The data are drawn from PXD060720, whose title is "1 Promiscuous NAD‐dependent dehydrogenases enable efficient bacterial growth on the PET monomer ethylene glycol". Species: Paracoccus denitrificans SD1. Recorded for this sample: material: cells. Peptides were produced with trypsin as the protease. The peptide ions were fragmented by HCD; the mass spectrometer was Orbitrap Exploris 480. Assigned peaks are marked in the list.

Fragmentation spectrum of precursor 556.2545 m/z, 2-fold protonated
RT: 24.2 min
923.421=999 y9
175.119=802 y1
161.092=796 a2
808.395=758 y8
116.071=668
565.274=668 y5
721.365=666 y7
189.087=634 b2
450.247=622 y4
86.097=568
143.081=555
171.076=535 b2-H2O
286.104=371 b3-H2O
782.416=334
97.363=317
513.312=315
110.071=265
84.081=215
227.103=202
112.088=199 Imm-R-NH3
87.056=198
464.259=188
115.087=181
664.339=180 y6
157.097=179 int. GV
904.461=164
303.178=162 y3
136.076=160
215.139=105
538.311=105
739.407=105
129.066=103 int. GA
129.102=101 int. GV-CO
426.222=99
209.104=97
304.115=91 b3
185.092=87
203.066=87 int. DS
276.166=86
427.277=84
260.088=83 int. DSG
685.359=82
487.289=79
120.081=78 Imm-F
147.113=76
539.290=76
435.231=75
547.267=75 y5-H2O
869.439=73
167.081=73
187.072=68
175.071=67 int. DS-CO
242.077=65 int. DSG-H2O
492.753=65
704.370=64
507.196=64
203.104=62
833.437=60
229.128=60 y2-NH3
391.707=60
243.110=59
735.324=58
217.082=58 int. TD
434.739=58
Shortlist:
* STDSGVDFGAR (prob. 99%)
Formula: C45H70N14O19; Theoretical neutral mass: 1110.4942 Da; Share of listed intensity explained: 57%; Cleavages seen: 8 of 10; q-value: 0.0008; Source protein: Outer membrane porin (Pden_2763, A1B5Q3); Residues: 105-115; Neutral mass: 1110.494 Da